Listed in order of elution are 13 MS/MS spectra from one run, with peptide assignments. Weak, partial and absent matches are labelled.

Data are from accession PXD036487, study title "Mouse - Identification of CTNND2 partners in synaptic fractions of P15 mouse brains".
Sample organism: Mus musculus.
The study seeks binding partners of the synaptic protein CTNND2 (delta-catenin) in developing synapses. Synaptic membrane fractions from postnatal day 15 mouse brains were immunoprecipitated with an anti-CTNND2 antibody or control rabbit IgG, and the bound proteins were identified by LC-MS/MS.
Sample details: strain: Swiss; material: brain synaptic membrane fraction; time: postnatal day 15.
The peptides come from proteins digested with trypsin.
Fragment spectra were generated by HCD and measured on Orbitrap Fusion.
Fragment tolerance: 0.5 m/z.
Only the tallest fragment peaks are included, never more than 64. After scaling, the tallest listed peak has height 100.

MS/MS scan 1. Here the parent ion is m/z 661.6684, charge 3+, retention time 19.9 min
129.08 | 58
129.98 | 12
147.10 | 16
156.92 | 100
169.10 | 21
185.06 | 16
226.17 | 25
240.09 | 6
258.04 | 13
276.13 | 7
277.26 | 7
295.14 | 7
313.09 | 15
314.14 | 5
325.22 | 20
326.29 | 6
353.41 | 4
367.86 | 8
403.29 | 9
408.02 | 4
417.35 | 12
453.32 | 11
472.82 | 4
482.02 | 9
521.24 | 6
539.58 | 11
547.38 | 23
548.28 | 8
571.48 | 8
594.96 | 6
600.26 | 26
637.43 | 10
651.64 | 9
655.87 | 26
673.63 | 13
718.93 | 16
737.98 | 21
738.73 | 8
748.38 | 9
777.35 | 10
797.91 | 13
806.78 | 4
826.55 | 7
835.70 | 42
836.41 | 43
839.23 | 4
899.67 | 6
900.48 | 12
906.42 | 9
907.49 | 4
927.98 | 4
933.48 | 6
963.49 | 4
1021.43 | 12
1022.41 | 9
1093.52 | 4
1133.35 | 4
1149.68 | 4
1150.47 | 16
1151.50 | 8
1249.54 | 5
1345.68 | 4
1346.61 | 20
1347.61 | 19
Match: SPKPVKPVEDEDDTGLQ[Deamidated]K, confident, 99%
Mass error: -0.5 ppm
Share of listed intensity explained: 68%
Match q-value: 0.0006
Source protein: Protocadherin 1 (Pcdh1, F7BJK1)
Protein positions: 757-774
Stretches of unproven order: S1-P2, P4-V5, T14-G15
Ion assignments: {"129.08": "y1-18", "147.10": "y1", "156.92": "b3(2+) or a2", "185.06": "b2", "258.04": "y2-18", "276.13": "y2", "295.14": "b3-18", "313.09": "b3", "367.86": "b7(2+)", "417.35": "b8(2+)", "472.82": "b9-18(2+)", "482.02": "b9(2+)", "539.58": "b10(2+)", "547.38": "y5", "548.28": "y5 iso1", "600.26": "y16(3+)", "637.43": "b6", "655.87": "prec-18(3+)", "673.63": "y12(2+)", "718.93": "b13(2+)", "737.98": "y13(2+)", "777.35": "y7", "797.91": "b15(2+)", "835.70": "y15(2+)", "906.42": "y8", "907.49": "y8 iso1", "1021.43": "y9", "1022.41": "y9 iso1", "1133.35": "y10-17", "1150.47": "y10", "1151.50": "y10 iso1", "1249.54": "y11", "1346.61": "y12", "1347.61": "y12 iso1"}

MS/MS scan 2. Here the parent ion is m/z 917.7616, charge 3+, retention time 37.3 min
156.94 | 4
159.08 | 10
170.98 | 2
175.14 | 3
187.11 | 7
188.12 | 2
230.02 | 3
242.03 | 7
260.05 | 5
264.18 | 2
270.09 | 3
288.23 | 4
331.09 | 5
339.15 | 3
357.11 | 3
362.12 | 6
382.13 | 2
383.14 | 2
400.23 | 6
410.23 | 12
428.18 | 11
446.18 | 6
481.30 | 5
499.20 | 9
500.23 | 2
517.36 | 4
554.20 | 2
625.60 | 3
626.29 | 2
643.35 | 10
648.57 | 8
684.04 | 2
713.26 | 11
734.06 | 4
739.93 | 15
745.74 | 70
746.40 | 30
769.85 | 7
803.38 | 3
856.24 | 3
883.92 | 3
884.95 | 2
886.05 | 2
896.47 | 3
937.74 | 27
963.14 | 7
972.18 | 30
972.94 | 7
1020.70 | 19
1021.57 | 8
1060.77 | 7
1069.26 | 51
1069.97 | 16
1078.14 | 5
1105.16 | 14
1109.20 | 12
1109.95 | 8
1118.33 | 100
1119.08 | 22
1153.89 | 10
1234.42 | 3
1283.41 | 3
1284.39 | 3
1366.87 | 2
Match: SVTSAAPPS[Phospho]PATTHQHSLEEPSNGIR, likely, 70%; or SVTSAAPPSPATTHQHS[Phospho]LEEPSNGIR, unlikely, 5%; or none of these, unlikely, 25%
Positional isomers that this scan does not fully resolve.
Ion assignments under the best match: {"159.08": "a2", "175.14": "y1", "187.11": "b2", "260.05": "a3", "357.11": "b4-18", "428.18": "b5-18", "446.18": "b5", "499.20": "b6-18", "500.23": "b6-18 iso1", "517.36": "b6", "626.29": "y6-17", "643.35": "y6", "648.57": "y18-98(3+)", "713.26": "y20-98(3+) or y19(3+)", "739.93": "y20-18(3+)", "745.74": "y20(3+)", "937.74": "y17(2+)", "972.18": "y18-98(2+)", "1020.70": "y19-98(2+) or y18(2+)", "1069.97": "y19(2+)", "1109.20": "y20-18(2+)", "1118.33": "y20(2+)", "1153.89": "y21(2+)", "1234.42": "y24-98(2+)", "1366.87": "y12"}

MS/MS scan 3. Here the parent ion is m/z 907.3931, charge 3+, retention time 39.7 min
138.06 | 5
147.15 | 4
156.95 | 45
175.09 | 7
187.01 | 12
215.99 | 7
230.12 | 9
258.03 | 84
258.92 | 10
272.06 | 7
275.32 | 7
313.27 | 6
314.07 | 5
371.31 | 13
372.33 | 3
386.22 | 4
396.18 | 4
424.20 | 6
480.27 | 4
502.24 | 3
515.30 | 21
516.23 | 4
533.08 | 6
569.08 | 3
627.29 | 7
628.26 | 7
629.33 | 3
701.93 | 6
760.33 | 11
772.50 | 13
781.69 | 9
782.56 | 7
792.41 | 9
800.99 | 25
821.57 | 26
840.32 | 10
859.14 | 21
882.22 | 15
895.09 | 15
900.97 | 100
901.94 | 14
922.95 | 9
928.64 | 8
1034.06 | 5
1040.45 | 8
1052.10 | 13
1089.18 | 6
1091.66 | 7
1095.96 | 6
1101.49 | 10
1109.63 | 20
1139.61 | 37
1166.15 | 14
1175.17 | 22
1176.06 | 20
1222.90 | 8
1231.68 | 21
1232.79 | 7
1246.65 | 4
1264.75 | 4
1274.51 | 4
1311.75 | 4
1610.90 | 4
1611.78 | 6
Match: AWIMDEEEDGEEEGAGGRQDPSRR with an M+1 precursor, probable, 90%
Share of listed intensity explained: 62%
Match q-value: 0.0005
Source protein: Potassium/sodium hyperpolarization-activated cyclic nucleotide-gated channel 4 (Hcn4, O70507)
Protein positions: 23-46
Stretches of unproven order: A1-W2, E8-D9, E11-D20, P21-R23
Ion assignments: {"156.95": "y1-18", "175.09": "y1", "230.12": "a2", "258.03": "b2", "313.27": "y2-18", "371.31": "b3", "372.33": "b3 iso1", "502.24": "b4", "515.30": "y4", "516.23": "y4 iso1", "701.93": "y19(3+)", "772.50": "y14(2+)", "800.99": "y15(2+)", "821.57": "y22(3+)", "900.97": "prec-18(3+)", "922.95": "y17(2+)", "1052.10": "y19(2+)", "1109.63": "y20(2+)", "1139.61": "y11-17", "1166.15": "y21-18(2+)", "1175.17": "y21(2+)", "1222.90": "y22-18(2+) or y22-17(2+)", "1231.68": "y22(2+)"}

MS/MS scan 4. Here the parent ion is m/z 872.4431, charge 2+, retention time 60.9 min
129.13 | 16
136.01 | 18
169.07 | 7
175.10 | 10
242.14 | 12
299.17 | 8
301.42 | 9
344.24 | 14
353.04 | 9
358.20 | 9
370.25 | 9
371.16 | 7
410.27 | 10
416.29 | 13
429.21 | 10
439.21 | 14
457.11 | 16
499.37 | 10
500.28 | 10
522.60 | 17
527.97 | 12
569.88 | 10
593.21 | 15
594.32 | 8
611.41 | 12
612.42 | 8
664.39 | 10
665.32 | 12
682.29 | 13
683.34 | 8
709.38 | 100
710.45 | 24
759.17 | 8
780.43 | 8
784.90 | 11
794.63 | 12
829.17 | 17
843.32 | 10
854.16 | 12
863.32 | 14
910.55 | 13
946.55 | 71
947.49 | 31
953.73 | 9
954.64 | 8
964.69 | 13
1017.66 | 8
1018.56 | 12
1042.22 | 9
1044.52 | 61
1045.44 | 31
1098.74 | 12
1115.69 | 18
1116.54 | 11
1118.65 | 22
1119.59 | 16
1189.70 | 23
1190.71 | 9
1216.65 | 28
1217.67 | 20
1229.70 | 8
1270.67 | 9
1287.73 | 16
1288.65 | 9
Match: ASQGLATAPAS[Phospho]PPVLQR, confident, 99%
Mass error: -0.0 ppm
Share of listed intensity explained: 65%
Source protein: Apical junction component 1 homolog (Ajm1, A2AJA9)
Protein positions: 99-115
Stretches of unproven order: A1-G4, A10-S11, L15-Q16
Ion assignments: {"175.10": "y1", "344.24": "b4", "416.29": "y3", "429.21": "a5", "439.21": "b5-18", "457.11": "b5", "500.28": "a6", "611.41": "b7-18", "682.29": "b8-18", "709.38": "y6", "710.45": "y6 iso1", "780.43": "b9-17", "863.32": "prec-18(2+)", "946.55": "y9-98", "947.49": "y8", "1017.66": "y10-98", "1018.56": "b11-17", "1044.52": "y9", "1045.44": "y9 iso1", "1115.69": "y10", "1116.54": "y10 iso1", "1118.65": "y11-98", "1119.59": "y11-98 iso1", "1189.70": "y12-98", "1190.71": "y12-98 iso1", "1216.65": "y11", "1217.67": "y11 iso1", "1229.70": "b13", "1270.67": "y12-17", "1287.73": "y12", "1288.65": "y12 iso1"}

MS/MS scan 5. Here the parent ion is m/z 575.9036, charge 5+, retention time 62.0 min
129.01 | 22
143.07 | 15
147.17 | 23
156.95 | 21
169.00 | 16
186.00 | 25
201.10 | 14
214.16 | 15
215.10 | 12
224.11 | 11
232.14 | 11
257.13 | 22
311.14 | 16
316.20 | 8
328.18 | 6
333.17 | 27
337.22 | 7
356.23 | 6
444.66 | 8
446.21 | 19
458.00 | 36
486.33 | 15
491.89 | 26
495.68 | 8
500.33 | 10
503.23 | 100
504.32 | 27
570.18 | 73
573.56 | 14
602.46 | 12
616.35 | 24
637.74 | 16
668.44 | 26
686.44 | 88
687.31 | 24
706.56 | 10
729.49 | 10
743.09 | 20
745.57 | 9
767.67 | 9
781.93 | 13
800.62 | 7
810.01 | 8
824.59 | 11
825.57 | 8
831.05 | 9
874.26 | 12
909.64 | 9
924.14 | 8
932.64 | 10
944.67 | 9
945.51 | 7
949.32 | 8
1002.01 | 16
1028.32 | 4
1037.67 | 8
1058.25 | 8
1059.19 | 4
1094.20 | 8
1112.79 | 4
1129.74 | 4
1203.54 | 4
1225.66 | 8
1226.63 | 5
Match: ANAVDQSHLHDSSQKGVIDLAALGITGR with an M+2 precursor, confident, 98%
Share of listed intensity explained: 41%
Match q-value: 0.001
Source protein: Phosphoinositide 3-kinase regulatory subunit 4 (Pik3r4, Q8VD65)
Protein positions: 802-829
Stretches of unproven order: A1-N2, D5-S7, H8-K15, G16-I18, L20-A21, G27-R28
Ion assignments: {"169.00": "b2-17", "186.00": "b2", "214.16": "y2-18", "232.14": "y2", "257.13": "b3", "316.20": "y3-17", "328.18": "a4", "333.17": "y3", "356.23": "b4", "446.21": "y4", "503.23": "y5", "504.32": "y5 iso1", "616.35": "y6", "686.44": "b7", "810.01": "b15(2+)", "944.67": "b18(2+)", "1002.01": "b19(2+)", "1094.20": "b21(2+)"}

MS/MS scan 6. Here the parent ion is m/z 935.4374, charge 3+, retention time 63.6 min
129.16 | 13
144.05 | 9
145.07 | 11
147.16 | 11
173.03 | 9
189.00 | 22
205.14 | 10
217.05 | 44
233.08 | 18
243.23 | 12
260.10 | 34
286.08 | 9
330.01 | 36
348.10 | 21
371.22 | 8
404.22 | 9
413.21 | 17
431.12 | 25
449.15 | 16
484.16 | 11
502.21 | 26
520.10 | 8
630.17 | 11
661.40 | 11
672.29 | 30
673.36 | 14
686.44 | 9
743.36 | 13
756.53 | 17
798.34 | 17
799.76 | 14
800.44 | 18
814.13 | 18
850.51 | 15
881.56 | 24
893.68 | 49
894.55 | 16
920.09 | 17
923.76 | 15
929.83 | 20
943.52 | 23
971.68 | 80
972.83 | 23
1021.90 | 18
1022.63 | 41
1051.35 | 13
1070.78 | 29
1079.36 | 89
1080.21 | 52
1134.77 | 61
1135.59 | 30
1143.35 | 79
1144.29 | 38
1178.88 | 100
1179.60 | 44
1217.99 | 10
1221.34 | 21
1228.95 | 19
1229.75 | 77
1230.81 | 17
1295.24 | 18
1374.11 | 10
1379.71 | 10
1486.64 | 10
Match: DTMTAQNTGVSTLYRN[Deamidated]SYGAPAEDIK, probable, 90%
Mass error: -2.4 ppm
Share of listed intensity explained: 49%
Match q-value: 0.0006
Source protein: Catenin delta-2 (Ctnnd2, O35927)
Protein positions: 1133-1158
Stretches of unproven order: D1-T2, G9-V10, S11-T12, L13-Y18, P21-D24
Ion assignments: {"129.16": "y1-18", "147.16": "y1", "189.00": "a2", "217.05": "b2", "243.23": "y2-17", "260.10": "y2", "330.01": "b3-18", "348.10": "b3", "431.12": "b4-18", "449.15": "b4", "502.21": "b5-18", "520.10": "b5", "630.17": "b6-18", "672.29": "y6", "673.36": "y6 iso1", "743.36": "y7", "799.76": "y14(2+)", "800.44": "y8", "893.68": "y16(2+)", "971.68": "y18(2+)", "1021.90": "y19(2+)", "1079.36": "y20(2+)", "1143.35": "y21(2+)", "1178.88": "y22(2+)", "1228.95": "y23(2+)"}

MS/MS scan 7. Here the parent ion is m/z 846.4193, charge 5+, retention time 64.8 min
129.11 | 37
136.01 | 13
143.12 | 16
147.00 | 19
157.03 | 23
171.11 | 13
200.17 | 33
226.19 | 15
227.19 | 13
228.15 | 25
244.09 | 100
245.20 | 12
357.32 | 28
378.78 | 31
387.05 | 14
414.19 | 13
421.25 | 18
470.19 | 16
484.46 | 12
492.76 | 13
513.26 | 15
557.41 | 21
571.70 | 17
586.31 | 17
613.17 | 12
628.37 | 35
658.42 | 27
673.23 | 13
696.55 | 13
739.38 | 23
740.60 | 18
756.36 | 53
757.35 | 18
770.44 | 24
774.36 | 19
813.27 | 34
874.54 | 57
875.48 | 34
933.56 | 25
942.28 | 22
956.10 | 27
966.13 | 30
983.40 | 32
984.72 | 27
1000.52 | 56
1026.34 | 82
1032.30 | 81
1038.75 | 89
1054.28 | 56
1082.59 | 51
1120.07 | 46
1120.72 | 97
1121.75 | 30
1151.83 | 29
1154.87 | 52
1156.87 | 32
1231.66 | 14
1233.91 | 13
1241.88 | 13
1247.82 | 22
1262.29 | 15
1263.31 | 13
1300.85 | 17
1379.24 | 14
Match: GLKDVDQINMDSTSSLHGSSLHRPSTELSMEDTTSILPK with an M+1 precursor, probable, 95%
Share of listed intensity explained: 42%
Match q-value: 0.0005
Source protein: Isoform 2 of Protein FAM131B (Fam131b, Q3TY60-2)
Protein positions: 20-58
Stretches of unproven order: G1-L2, K3-D4, I8-N9, S12-L16, H17-E31, D32-T33, S35-I36
Ion assignments: {"129.11": "y1-18", "143.12": "a2", "147.00": "y1", "171.11": "b2", "226.19": "y2-18", "244.09": "y2", "357.32": "y3", "378.78": "b7(2+)", "414.19": "b4", "513.26": "b5", "557.41": "y5", "628.37": "b6", "658.42": "y6", "739.38": "b7-17", "756.36": "b7", "757.35": "b7 iso1", "874.54": "y8", "875.48": "y8 iso1", "983.40": "b9", "1000.52": "y28(3+)", "1038.75": "y29(3+)", "1082.59": "y30(3+)", "1262.29": "y23(2+)"}

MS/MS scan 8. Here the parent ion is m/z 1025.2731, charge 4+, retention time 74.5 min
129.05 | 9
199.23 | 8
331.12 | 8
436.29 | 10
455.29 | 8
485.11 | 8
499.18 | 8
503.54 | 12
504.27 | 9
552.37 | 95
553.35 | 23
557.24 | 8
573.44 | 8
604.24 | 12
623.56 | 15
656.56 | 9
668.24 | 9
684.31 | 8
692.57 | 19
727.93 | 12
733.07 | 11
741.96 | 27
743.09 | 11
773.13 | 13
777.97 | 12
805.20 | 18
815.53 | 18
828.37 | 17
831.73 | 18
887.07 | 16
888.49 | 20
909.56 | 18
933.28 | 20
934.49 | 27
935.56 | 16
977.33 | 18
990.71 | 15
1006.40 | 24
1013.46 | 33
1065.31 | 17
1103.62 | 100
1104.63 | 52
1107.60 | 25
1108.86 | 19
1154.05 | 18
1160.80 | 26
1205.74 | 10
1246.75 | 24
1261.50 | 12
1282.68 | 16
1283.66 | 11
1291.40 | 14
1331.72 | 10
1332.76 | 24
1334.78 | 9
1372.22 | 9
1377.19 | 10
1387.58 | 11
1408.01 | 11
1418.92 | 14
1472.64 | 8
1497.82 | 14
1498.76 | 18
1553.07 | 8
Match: RQAFTPSSTMM[Oxidation]EVFLQEKPPAVATSTAAPPPPSSPLPSK with an M+1 precursor, likely, 75%; or RQAFTPSSTM[Oxidation]MEVFLQEKPPAVATSTAAPPPPSSPLPSK with an M+1 precursor, unlikely, 15%
Positional isomers that this scan does not fully resolve.
Ion assignments under the best match: {"129.05": "a1 or y1-18", "331.12": "y3", "455.29": "y9(2+)", "485.11": "b4-18", "552.37": "y11(2+)", "604.24": "b5", "623.56": "y13(2+)", "684.31": "b6-17", "692.57": "b12(2+)", "741.96": "b13(2+)", "815.53": "b14(2+)", "831.73": "b22(3+)", "888.49": "y19(2+)", "909.56": "y9", "1006.40": "y10", "1103.62": "y11", "1104.63": "y11 iso1", "1107.60": "b10", "1246.75": "b22(2+)", "1332.76": "b24(2+)", "1497.82": "b28(2+)"}

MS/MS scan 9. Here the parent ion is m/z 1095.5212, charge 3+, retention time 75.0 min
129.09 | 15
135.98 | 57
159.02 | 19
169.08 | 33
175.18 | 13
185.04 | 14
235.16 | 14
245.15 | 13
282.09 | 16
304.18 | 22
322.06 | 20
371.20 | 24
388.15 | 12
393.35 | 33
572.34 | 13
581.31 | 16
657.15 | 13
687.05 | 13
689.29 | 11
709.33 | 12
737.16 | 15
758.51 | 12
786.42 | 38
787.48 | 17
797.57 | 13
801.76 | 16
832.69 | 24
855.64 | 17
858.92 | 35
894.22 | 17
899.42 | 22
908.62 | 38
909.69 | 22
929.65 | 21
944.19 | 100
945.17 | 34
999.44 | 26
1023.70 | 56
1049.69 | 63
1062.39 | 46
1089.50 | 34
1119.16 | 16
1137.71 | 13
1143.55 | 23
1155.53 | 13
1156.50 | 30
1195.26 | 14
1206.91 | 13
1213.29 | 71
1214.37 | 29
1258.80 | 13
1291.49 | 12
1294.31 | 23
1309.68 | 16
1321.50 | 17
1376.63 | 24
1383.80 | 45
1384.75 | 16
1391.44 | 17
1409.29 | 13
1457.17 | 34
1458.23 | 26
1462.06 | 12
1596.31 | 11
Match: RTENYGPRAEVVTQDVAPNPDDPEDFPALA with an M+1 precursor, probable, 90%
Share of listed intensity explained: 39%
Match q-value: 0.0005
Source protein: Intracellular hyaluronan-binding protein 4 (Habp4, Q9JKS5)
Protein positions: 382-411
Stretches of unproven order: R1-V12, T13-Q14, P18-N19, P23-D25, P27-A30
Ion assignments: {"129.09": "a1", "135.98": "Imm-Y", "371.20": "y4", "687.05": "b12(2+)", "801.76": "b14(2+)", "858.92": "b15(2+)", "899.42": "b16-18(2+)", "908.62": "b16(2+)", "944.19": "b17(2+)", "1049.69": "b19(2+)", "1089.50": "y10", "1155.53": "b21(2+)", "1156.50": "b10-18", "1213.29": "b22(2+)", "1383.80": "b25(2+)", "1457.17": "b26(2+)"}

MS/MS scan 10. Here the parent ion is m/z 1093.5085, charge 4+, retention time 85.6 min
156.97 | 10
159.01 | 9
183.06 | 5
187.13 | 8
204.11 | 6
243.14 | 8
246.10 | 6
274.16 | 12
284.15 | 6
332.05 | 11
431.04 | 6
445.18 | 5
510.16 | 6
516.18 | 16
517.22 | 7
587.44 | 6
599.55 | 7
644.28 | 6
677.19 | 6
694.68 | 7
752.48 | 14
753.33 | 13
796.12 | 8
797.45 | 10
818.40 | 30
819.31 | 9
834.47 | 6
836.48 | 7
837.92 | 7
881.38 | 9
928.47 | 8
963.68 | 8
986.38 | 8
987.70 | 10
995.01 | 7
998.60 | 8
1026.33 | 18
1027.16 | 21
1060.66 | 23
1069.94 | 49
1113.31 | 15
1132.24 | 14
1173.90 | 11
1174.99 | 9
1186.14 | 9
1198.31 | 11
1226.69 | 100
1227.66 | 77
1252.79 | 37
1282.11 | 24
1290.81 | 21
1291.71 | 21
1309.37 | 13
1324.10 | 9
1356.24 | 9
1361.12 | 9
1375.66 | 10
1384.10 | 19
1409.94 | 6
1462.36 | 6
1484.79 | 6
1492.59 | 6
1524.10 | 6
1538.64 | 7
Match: EIIEKADEMLSEDVSVEPEGDQGLESLQGKDDYGFPGSQK with an M+2 precursor, probable, 90%
Share of listed intensity explained: 35%
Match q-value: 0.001
Source protein: Serine/threonine-protein kinase WNK1 (Wnk1, P83741)
Protein positions: 1178-1217
Stretches of unproven order: E1-I2, I3-K5, A6-E8, M9-D13, S15-E17, P18-Q22, G23-D31, D32-G34, P36-K40
Ion assignments: {"243.14": "b2", "332.05": "y6(2+)", "516.18": "y5", "517.22": "y5 iso1", "752.48": "b13(2+)", "818.40": "y23(3+)", "928.47": "b8", "963.68": "y18(2+)", "998.60": "y9", "1113.31": "y10 or y21(2+)", "1226.69": "y23(2+)", "1252.79": "y35(3+)", "1282.11": "y24-18(2+)", "1384.10": "y26(2+)"}

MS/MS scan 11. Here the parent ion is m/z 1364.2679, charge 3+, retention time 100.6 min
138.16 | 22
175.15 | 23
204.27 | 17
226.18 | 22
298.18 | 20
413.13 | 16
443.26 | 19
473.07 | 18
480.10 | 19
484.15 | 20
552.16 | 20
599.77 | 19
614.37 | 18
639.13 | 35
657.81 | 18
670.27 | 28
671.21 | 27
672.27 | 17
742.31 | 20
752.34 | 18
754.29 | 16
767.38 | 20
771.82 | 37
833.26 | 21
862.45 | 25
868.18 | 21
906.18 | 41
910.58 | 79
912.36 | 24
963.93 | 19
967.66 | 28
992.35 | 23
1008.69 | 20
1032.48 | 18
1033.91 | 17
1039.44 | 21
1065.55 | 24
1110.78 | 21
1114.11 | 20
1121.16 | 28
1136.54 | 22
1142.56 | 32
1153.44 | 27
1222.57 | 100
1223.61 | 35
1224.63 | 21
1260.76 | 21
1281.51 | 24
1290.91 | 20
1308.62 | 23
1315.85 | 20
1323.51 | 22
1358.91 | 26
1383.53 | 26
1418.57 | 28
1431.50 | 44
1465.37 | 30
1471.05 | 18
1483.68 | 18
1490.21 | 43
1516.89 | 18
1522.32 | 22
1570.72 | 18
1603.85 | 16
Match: KEPDAEPAEGEEEEAQAATTDAPNGDLTPEMILSMMDR with an M+2 precursor, likely, 80%; or KEPDAEPAEGEEEEAQAATTDAPN[Deamidated]GDLTPEMILSMMDR with an M+1 precursor, unlikely, 5%
The extra dalton could be deamidation or an isotope peak.
Source protein: Transcriptional repressor CTCF (Ctcf, Q61164)
Protein positions: 699-736
Ion assignments under the best match: {"175.15": "y1", "484.15": "b9(2+)", "552.16": "y4", "639.13": "y5", "670.27": "b6", "752.34": "y6", "767.38": "b7", "906.18": "b17(2+)", "910.58": "y16(2+)", "992.35": "b19(2+)", "1033.91": "b20-17(2+) or b20-18(2+)", "1136.54": "b11-17", "1153.44": "b11", "1222.57": "y10", "1223.61": "y10 iso1", "1260.76": "b25-18(2+)", "1323.51": "y11", "1383.53": "b27(2+) or a13", "1603.85": "b31-18(2+)"}

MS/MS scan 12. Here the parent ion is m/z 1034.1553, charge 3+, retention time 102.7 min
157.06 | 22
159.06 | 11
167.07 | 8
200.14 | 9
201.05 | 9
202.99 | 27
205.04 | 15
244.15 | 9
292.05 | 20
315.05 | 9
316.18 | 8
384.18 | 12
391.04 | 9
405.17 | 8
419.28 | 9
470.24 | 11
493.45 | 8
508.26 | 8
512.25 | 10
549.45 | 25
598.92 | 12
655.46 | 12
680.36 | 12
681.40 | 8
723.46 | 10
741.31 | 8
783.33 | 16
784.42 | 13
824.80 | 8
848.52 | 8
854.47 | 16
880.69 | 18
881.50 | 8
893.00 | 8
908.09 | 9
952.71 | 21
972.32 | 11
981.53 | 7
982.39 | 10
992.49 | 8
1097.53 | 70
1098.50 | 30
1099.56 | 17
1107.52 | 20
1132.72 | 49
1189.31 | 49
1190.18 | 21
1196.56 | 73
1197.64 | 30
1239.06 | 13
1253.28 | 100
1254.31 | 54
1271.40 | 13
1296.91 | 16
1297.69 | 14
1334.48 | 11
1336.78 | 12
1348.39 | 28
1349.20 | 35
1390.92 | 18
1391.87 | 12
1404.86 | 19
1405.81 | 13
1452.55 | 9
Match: RVYNFCAQDVPSAQQWVDRIQSCLSDA with an M+1 precursor, confident, 99%
Share of listed intensity explained: 57%
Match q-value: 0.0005
Source protein: Myotubularin-related protein 5 (Sbf1, Q6ZPE2)
Protein positions: 1841-1867
Stretches of unproven order: R1-Y3, N4-F5, A7-Q8, P11-A13, Q14-V17, D26-A27
Ion assignments: {"159.06": "Imm-W", "205.04": "y2", "292.05": "y3", "405.17": "y4", "419.28": "b3", "508.26": "y5", "549.45": "b9(2+)", "598.92": "b10(2+)", "680.36": "b5", "783.33": "b6", "824.80": "y14(2+)", "854.47": "b7 or b15(2+)", "952.71": "y17(2+)", "982.39": "b8", "992.49": "y9", "1097.53": "b9", "1098.50": "b9 iso1", "1107.52": "y10", "1132.72": "b19(2+)", "1189.31": "b20(2+)", "1196.56": "b10", "1197.64": "b10 iso1", "1253.28": "b21(2+)", "1296.91": "b22(2+)", "1348.39": "b23(2+)", "1404.86": "b24(2+)"}

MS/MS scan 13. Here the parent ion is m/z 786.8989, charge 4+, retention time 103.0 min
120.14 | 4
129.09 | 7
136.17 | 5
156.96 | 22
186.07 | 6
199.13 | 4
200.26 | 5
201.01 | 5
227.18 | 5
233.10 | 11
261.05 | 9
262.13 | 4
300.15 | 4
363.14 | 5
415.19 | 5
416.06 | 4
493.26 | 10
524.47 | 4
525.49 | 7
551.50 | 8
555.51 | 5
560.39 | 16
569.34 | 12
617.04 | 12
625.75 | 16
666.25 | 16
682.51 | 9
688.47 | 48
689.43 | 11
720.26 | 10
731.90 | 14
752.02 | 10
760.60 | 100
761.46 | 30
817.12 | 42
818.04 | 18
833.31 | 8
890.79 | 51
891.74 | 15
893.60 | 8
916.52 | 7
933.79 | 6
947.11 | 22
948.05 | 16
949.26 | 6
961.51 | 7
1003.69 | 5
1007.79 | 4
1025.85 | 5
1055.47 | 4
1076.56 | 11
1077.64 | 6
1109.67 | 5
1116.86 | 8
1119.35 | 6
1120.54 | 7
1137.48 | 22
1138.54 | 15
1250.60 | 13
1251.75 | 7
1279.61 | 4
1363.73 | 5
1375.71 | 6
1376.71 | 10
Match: GQMIHVPESSAILFLGSPCVDKLDELMGR with an M+2 precursor, confident, 99%
Share of listed intensity explained: 62%
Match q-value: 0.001
Source protein: Guanylate cyclase soluble subunit alpha-2 (Gucy1a2, F8VQK3)
Protein positions: 406-434
Stretches of unproven order: G1-Q2, M3-V6, P7-A11, P18-V20, D24-L26, M27-R29
Ion assignments: {"120.14": "Imm-F", "186.07": "b2", "300.15": "b3-17", "363.14": "y3", "560.39": "b11-18(2+)", "569.34": "b11(2+)", "625.75": "b12(2+)", "666.25": "b6", "682.51": "b13(2+)", "688.47": "y12(2+)", "720.26": "y6", "731.90": "y13(2+)", "760.60": "y14(2+)", "817.12": "y15(2+)", "833.31": "y7", "890.79": "y16(2+)", "947.11": "y17(2+)", "961.51": "y8", "1003.69": "y18(2+)", "1076.56": "y9", "1077.64": "y9 iso1", "1120.54": "b11-17", "1137.48": "b11", "1138.54": "b11 iso1", "1250.60": "b12", "1251.75": "b12 iso1", "1279.61": "y24-18(2+)", "1363.73": "b13", "1375.71": "y12"}